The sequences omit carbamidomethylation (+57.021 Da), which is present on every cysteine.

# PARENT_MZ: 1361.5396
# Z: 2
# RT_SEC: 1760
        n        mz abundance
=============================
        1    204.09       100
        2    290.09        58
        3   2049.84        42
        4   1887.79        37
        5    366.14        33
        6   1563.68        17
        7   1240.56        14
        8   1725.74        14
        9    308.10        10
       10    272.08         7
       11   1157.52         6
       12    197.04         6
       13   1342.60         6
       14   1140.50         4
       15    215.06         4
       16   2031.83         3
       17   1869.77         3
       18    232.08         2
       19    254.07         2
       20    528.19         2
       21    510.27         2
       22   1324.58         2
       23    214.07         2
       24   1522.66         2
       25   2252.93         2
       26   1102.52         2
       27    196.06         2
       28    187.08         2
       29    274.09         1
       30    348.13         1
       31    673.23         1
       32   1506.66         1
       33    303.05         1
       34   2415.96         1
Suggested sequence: unidentified

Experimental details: Organism of origin: Homo sapiens. The sample: strain: U2OS expressing HA-RelA; material: HA-RelA immunoprecipitate from cell lysate; genotype: stable HA-RelA expression; extract: TiO2 phosphopeptide enrichment; medium: DMEM with 10% fetal bovine serum. The proteins had been digested by trypsin. Precursors were fragmented using CID; instrument: Q Exactive HF.